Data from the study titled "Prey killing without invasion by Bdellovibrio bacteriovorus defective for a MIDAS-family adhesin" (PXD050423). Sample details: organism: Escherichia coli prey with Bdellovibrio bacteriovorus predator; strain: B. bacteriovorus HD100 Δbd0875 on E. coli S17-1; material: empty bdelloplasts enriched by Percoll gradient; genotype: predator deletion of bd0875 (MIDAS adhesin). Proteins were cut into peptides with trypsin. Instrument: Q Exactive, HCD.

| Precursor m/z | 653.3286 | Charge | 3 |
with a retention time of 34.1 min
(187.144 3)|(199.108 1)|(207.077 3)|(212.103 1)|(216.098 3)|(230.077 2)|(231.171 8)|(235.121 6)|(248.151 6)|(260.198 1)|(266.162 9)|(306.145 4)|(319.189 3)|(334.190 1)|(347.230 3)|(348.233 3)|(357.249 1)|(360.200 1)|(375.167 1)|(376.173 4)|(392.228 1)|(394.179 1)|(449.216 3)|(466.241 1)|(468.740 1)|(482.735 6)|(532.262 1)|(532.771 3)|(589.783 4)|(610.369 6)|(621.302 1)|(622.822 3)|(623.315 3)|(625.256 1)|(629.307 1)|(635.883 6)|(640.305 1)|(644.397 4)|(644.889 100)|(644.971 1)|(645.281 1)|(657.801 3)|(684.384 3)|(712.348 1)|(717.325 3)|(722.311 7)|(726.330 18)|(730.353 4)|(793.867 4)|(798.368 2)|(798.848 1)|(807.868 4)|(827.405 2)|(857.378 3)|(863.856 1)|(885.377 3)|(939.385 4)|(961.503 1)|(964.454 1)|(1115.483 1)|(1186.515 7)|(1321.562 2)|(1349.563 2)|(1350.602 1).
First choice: HKAEYTPHVDTGDYIIV
P(correct): 99%
Modified residues: none
Molecular formula: C89H132N22O28
Precursor mass error: +3.0 ppm
Intensity explained: 29%
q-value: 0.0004
Residues whose order the peaks leave open: H1-K2, A3-E4, G12-D13, I16-V17
Identified fragments:
(187.144 3) ?|(199.108 1) ?|(207.077 3) ?|(212.103 1) ?|(216.098 3) ?|(230.077 2) ?|(231.171 8) y_2|(235.121 6) ?|(248.151 6) b_2-H2O|(260.198 1) ?|(266.162 9) b_2|(306.145 4) b_5-H2O(2+)|(319.189 3) b_3-H2O|(334.190 1) int(PHV)|(347.230 3) ?|(348.233 3) ?|(357.249 1) ?|(360.200 1) ?|(375.167 1) ?|(376.173 4) ?|(392.228 1) ?|(394.179 1) ?|(449.216 3) b_4-NH3|(466.241 1) b_4|(468.740 1) ?|(482.735 6) b_8(2+)|(532.262 1) b_9(2+)|(532.771 3) ?|(589.783 4) b_10(2+)|(610.369 6) ?|(621.302 1) ?|(622.822 3) ?|(623.315 3) ?|(625.256 1) ?|(629.307 1) b_5|(635.883 6) ?|(640.305 1) b_11(2+)|(644.397 4) ?|(644.889 100) ?|(644.971 1) ?|(645.281 1) ?|(657.801 3) ?|(684.384 3) ?|(712.348 1) b_6-H2O|(717.325 3) b_13-H2O(2+)|(722.311 7) ?|(726.330 18) b_13(2+)|(730.353 4) b_6|(793.867 4) ?|(798.368 2) ?|(798.848 1) b_14-H2O(2+)|(807.868 4) b_14(2+)|(827.405 2) b_7|(857.378 3) ?|(863.856 1) ?|(885.377 3) ?|(939.385 4) ?|(961.503 1) ?|(964.454 1) b_8|(1115.483 1) ?|(1186.515 7) ?|(1321.562 2) ?|(1349.563 2) ?|(1350.602 1) ?.